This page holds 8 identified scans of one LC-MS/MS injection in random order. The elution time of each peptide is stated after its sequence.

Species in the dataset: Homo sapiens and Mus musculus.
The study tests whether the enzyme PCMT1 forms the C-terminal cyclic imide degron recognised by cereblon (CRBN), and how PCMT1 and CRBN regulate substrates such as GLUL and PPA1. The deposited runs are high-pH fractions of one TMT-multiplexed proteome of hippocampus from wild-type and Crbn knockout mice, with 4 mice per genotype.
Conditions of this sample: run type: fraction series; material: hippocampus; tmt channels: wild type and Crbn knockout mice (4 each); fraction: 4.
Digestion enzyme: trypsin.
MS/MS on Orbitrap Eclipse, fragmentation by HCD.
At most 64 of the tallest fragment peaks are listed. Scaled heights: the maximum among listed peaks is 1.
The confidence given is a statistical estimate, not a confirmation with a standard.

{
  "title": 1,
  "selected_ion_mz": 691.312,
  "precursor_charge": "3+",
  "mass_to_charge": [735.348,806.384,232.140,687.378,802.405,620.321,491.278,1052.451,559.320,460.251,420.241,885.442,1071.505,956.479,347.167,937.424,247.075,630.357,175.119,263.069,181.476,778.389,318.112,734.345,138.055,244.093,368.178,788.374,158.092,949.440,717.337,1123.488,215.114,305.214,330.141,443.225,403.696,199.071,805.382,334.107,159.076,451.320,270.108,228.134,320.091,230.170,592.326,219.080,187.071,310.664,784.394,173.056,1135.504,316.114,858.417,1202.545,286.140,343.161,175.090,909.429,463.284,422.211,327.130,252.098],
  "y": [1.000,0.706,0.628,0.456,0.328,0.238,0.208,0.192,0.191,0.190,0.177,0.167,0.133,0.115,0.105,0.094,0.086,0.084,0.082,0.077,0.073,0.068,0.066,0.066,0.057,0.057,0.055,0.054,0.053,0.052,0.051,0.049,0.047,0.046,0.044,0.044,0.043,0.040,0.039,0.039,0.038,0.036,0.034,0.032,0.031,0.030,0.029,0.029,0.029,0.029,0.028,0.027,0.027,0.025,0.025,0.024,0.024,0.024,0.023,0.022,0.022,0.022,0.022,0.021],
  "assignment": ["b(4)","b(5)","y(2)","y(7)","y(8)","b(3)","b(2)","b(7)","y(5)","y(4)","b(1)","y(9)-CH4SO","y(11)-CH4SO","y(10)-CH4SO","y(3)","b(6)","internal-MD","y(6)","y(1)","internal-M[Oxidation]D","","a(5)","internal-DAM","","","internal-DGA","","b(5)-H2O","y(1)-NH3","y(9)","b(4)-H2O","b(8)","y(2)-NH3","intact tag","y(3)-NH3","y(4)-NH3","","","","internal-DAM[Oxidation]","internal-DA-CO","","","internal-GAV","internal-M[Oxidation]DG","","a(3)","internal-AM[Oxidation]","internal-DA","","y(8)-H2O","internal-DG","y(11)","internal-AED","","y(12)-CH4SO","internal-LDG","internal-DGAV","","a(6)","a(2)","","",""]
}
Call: [TMTpro]-DAEDAMDAM[Oxidation]DGAVLDGR (0.99)
Elution time: 90.8 minutes

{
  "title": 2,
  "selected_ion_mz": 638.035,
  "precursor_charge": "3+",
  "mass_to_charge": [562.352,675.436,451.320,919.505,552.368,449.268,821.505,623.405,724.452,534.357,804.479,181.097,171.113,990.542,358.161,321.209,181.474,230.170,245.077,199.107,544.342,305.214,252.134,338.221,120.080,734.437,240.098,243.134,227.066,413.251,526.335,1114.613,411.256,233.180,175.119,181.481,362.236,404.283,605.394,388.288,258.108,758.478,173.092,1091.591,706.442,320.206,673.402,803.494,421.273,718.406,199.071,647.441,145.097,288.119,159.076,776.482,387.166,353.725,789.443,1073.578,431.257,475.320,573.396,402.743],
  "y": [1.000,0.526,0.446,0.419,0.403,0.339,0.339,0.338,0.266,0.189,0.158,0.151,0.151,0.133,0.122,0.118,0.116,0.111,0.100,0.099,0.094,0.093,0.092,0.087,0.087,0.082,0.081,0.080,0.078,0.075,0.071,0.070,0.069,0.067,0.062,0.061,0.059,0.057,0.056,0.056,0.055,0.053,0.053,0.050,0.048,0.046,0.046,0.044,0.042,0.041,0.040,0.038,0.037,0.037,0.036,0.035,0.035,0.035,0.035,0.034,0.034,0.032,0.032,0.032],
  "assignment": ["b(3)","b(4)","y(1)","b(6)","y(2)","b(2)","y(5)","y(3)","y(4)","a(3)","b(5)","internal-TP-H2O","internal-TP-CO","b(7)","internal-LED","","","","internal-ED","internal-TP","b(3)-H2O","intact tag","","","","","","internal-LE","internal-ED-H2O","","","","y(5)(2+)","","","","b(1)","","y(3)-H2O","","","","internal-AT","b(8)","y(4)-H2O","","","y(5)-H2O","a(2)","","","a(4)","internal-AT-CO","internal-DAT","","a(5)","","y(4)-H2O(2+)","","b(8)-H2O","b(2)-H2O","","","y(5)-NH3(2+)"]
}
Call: [TMTpro]-GSILEDATPTATK[TMTpro] (0.99)
Elution time: 102.8 minutes

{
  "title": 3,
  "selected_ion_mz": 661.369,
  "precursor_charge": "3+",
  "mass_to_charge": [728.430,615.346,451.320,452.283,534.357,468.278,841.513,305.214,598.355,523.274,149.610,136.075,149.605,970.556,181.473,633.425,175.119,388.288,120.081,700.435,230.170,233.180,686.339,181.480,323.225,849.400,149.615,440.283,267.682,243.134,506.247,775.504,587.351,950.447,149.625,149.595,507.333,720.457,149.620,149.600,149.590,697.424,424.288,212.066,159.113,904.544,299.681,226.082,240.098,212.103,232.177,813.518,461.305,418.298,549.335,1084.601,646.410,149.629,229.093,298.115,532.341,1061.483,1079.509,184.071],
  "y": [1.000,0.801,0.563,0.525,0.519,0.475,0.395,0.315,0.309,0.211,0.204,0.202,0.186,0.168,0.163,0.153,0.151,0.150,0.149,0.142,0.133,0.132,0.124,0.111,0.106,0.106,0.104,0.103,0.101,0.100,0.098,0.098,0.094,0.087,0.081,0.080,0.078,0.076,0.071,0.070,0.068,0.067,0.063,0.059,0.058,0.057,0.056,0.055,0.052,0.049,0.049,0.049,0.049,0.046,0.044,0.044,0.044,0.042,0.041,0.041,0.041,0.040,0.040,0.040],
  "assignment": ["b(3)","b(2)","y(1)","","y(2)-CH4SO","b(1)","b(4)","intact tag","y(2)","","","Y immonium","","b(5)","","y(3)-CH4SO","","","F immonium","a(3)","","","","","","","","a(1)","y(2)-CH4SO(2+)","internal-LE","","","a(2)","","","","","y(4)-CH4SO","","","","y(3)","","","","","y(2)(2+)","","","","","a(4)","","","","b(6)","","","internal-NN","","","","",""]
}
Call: [TMTpro]-YFLLENNSVM[Oxidation]K[TMTpro] (0.99)
Probably co-isolated: [TMTpro]-FPLIEQTYYPNHR (3+, m/z 661.35): 175.12 is y(1), 523.27 is y(4), 549.34 is b(2), 686.34 is y(5), 775.50 is b(4), 849.40 is y(6), 904.54 is b(5), 950.45 is y(7)
Elution time: 127.4 minutes

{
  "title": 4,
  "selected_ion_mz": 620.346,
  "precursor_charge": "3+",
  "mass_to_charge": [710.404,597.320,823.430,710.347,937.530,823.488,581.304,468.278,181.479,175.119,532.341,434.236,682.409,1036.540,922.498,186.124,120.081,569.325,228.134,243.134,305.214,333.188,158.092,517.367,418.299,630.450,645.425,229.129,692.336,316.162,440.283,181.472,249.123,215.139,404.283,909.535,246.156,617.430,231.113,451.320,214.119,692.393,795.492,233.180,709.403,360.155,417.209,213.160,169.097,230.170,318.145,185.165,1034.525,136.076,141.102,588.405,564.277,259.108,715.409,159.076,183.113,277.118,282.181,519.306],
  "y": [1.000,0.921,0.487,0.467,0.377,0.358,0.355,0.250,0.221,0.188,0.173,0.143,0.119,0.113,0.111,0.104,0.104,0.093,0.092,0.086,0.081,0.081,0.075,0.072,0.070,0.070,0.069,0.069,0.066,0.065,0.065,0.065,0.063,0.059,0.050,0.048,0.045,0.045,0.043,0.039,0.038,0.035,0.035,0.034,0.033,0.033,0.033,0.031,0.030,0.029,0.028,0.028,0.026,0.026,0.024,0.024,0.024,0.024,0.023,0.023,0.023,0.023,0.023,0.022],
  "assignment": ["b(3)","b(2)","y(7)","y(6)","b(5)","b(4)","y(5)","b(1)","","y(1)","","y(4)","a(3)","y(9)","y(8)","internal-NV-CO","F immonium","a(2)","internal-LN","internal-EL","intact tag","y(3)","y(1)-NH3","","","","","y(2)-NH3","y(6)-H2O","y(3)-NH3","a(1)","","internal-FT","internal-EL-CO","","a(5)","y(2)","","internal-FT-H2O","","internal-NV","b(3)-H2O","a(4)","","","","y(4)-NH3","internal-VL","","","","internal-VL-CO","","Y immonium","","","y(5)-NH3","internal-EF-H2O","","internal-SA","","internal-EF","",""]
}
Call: [TMTpro]-YELLNVLEFTSAR (0.99)
Elution time: 160.5 minutes

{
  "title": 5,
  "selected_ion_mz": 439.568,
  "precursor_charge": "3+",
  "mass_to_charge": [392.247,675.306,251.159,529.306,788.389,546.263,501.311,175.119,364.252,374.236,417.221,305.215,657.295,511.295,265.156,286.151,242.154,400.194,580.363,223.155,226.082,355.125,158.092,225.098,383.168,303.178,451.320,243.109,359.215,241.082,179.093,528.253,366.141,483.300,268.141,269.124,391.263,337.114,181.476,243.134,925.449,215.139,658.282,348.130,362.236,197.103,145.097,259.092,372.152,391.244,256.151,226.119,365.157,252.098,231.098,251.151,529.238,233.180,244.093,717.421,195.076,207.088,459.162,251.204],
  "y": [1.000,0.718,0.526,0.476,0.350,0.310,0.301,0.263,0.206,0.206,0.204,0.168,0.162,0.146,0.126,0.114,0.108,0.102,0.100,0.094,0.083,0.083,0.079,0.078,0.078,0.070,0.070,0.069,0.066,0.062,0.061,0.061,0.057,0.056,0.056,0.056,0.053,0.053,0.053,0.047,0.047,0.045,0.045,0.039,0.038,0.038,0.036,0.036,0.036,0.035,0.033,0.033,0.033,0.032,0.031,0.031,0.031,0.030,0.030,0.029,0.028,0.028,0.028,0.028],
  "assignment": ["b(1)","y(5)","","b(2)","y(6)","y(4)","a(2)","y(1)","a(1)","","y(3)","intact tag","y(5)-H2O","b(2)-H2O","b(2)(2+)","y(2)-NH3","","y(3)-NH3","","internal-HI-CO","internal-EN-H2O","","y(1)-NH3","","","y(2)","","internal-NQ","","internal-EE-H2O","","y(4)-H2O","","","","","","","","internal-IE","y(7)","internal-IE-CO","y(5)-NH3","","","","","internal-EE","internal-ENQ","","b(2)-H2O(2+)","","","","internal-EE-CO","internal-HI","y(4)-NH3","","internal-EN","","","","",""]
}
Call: [TMTpro]-SHIEENQR (0.99)
Elution time: 35.8 minutes

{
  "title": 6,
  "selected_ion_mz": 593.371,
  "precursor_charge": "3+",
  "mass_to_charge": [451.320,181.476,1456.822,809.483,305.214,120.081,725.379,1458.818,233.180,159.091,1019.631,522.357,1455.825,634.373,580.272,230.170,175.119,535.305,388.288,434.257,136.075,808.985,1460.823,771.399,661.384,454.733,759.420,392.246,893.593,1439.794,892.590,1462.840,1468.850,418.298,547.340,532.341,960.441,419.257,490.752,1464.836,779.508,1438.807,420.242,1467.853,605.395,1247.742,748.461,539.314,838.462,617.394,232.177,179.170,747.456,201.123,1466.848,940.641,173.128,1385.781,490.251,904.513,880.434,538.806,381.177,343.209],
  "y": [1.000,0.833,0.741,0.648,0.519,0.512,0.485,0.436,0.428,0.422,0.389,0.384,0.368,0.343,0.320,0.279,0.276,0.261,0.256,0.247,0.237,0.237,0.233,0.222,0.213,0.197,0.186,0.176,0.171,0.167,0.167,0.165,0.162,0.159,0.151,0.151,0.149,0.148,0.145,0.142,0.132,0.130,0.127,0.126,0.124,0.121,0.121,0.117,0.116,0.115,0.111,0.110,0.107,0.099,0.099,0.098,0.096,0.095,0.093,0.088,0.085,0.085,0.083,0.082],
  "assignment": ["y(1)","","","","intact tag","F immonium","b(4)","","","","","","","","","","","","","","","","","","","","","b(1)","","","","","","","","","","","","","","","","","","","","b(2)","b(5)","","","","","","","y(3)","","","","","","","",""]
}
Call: [TMTpro]-SFADIGK[TMTpro]K[TMTpro] (0.95)
Probably co-isolated: [TMTpro]-NIEVPFK[TMTpro]PAR (3+, m/z 593.70): 175.12 is y(1), 343.21 is y(3), 532.34 is b(2), 661.38 is b(3), 1019.63 is y(6), 1247.74 is y(8)
Elution time: 118.7 minutes

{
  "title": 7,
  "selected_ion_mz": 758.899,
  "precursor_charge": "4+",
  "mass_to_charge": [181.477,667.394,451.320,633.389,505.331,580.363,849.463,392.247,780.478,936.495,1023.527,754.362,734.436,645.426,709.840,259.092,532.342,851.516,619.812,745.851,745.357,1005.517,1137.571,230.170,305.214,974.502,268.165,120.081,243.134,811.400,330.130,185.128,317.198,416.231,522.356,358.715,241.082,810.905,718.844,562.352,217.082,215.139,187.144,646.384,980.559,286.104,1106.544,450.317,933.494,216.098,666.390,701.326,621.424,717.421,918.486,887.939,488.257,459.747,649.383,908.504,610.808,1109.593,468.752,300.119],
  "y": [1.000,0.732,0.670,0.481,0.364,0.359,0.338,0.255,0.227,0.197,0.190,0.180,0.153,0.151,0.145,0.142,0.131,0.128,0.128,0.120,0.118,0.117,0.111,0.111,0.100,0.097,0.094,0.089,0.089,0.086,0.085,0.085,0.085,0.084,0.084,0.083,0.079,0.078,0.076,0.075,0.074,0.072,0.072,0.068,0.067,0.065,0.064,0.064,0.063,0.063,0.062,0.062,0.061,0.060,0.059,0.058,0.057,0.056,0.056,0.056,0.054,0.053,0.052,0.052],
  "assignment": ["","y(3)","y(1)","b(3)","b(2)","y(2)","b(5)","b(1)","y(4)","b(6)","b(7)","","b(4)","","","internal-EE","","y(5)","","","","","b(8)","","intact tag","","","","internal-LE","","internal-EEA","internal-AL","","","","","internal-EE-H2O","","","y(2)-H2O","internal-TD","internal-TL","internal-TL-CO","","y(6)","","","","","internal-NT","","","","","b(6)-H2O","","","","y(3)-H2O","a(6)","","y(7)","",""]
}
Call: [TMTpro]-SLQTDSSNTDTALATLEEALSEK[TMTpro] (0.99)
Probably co-isolated: [TMTpro]-NVQAEEMVEFSSGLK[TMTpro] (3+, m/z 759.40): 621.42 is y(3), 646.38 is b(3), 717.42 is b(4), 1106.54 is b(7)
Elution time: 160.8 minutes

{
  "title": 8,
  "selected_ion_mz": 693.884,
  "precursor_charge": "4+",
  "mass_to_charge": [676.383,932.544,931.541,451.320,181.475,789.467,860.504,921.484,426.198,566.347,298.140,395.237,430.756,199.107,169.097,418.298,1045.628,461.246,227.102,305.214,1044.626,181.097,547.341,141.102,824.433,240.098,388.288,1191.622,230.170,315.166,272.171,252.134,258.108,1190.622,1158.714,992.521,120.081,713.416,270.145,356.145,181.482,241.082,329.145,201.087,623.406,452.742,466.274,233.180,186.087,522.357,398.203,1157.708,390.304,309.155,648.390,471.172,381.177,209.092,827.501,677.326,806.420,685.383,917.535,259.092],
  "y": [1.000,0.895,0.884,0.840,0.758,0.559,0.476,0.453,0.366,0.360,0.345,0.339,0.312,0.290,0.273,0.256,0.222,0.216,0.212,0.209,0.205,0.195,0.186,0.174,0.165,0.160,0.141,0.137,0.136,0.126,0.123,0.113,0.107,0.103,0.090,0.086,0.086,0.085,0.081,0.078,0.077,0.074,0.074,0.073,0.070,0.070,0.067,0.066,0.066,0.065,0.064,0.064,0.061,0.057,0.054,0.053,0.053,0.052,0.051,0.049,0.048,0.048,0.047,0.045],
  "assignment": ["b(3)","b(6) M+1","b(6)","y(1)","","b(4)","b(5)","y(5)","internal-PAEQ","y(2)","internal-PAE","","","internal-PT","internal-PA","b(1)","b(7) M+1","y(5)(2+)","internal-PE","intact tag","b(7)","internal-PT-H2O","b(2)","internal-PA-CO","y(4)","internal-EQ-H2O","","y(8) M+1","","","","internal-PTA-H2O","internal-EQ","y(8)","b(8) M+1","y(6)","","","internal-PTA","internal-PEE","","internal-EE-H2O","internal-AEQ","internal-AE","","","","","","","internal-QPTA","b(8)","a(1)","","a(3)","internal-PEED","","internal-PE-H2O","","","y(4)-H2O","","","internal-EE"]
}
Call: [TMTpro]-IEELAAILPAEQPTAPEEDK[TMTpro] (0.99)
Elution time: 150.7 minutes